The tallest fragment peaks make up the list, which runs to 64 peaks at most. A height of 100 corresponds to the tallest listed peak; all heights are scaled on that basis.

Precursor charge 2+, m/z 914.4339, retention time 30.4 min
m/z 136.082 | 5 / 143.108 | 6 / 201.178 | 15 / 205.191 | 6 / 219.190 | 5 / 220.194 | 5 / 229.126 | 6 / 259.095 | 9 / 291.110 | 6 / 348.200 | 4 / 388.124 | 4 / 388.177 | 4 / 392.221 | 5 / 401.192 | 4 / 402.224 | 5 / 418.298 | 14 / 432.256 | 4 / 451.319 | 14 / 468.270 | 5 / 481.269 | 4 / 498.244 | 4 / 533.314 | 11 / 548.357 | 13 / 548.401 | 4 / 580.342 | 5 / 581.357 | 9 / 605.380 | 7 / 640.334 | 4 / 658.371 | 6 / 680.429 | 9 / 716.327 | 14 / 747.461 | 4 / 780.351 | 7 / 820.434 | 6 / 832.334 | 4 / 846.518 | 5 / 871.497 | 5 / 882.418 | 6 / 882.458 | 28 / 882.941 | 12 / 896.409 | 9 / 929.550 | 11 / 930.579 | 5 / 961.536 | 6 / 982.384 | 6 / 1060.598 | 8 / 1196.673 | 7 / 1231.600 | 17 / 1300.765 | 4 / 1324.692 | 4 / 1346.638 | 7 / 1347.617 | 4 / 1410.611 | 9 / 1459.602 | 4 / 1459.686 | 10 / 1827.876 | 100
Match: (itraq8)-IDTLVSDEEM(ox)EAR [probable]
Mods: an iTRAQ 8-plex tag on the N-terminus and oxidation on M10
Formula: C68[13C]7H126N19[15N]O30S
Precursor error: -18.7 ppm
Measured neutral mass: 1826.853 Da
Residues the ladder does not order: T3-L4, S6-R13
Fragment matches: 229.13 (y2-NH3) | 418.30 (b1) | 533.31 (b2) | 716.33 (y6-CH4SO) | 747.46 (b4) | 846.52 (b5) | 882.46 (p-CH4SO++) | 982.38 (y8) | 1410.61 (y12)

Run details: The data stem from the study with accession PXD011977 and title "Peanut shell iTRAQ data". Sample origin: Arachis hypogaea. Sample details: run type: fraction series; material: shell; extract: high-pH reversed-phase peptide fraction; itraq channels: mixed treatment conditions. Enzyme: trypsin. Spectra were acquired on TripleTOF 5600.